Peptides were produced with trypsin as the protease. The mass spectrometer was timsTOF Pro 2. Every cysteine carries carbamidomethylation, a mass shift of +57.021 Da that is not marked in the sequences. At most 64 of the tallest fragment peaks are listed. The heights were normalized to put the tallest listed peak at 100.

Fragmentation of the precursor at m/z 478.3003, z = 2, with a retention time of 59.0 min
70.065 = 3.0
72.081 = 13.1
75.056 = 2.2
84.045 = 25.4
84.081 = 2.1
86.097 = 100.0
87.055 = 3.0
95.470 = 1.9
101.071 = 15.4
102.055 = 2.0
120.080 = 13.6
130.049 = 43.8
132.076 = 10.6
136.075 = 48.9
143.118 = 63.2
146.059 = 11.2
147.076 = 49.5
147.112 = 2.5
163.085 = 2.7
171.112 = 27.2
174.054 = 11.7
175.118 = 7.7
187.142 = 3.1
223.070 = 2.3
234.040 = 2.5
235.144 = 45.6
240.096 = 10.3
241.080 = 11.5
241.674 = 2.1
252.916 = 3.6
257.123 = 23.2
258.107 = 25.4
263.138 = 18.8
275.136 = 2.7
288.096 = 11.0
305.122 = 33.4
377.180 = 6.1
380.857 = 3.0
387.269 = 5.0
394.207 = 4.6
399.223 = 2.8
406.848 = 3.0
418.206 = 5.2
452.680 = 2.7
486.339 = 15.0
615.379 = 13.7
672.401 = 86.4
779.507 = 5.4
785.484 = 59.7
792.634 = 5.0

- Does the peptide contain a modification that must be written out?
  No, none to report.

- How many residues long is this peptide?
  9 residues long.

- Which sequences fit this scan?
  GILGEVLVR
Posterior probability: 0.99

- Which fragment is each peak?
  y1 175.118 | y3 387.269 | y4 486.339 | y5 615.379 | y6 672.401 | y7 785.484 | b2 171.112 | a2 143.118 | int(LGEV) 399.223 | imm(V) 72.081 | imm(E-H2O) 84.045 | imm(L/I) 86.097 | imm(E) 102.055

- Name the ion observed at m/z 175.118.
  m/z 175.118: y1, the last residue (R), charge 1+.

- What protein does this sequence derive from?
  Sm protein F (GSPATT00012630001, A0D257), residues 59 to 67.

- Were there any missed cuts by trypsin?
  Count: 0.

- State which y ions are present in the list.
  y1, y3, y4, y5, y6 and y7.